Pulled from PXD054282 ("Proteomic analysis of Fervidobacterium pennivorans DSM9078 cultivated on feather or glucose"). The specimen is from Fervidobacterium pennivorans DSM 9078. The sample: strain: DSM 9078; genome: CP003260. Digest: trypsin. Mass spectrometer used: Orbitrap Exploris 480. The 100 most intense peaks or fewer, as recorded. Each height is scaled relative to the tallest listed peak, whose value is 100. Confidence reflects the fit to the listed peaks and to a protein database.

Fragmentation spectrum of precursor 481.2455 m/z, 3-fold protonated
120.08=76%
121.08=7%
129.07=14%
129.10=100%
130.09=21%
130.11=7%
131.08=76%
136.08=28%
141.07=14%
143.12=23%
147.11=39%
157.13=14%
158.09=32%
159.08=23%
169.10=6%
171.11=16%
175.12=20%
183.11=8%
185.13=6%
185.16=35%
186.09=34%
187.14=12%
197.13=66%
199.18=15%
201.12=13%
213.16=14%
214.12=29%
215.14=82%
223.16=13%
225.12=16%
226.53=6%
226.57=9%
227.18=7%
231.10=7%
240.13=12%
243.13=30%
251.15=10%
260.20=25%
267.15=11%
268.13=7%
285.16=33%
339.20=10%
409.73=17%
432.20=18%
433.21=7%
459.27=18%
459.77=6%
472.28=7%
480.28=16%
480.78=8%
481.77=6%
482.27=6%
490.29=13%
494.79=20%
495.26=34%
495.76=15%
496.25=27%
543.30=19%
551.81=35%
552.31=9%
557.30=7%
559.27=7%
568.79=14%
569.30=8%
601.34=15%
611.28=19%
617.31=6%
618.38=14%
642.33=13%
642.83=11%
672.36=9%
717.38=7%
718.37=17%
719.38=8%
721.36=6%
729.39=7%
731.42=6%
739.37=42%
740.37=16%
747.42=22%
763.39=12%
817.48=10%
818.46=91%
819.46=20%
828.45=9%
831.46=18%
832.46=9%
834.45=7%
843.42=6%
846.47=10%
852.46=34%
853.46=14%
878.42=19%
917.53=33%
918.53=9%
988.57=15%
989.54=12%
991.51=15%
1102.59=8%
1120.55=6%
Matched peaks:
ion	m/z
y1 +R	175.12
y4 +TYG	496.25
y5 +D	611.28
y6 +K	739.37
y7 +I	852.46
y8^2 +H	495.26
y9^2 +F	568.79
y10^2 +F	642.33
b2 +SA	159.08
b7	831.46
y1-NH3	158.09
y6-H2O	721.36
y7-H2O	834.45
b2-H2O	141.07
a2	131.08
FFH internal	432.20
F immonium	120.08
Y immonium	136.08
F immonium+i	121.08
FFH internal+i	433.21
y8^2+i	495.76
y9^2+i	569.30
y10^2+i	642.83
y6+i	740.37
b7+i	832.46
y7+i	853.46
Top candidate: SAFFHIKDTYGR 99%
Mass error: -0.2 ppm
Matched intensity: 30%
Cleavages seen: 8 of 11
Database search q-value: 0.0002
Protein match: Lysine--tRNA ligase (lysS, H9UDF1)
Residues: 69-80
Taxon: Fervidobacterium pennivorans
Order not shown by the fragments: S1-A2, T9-G11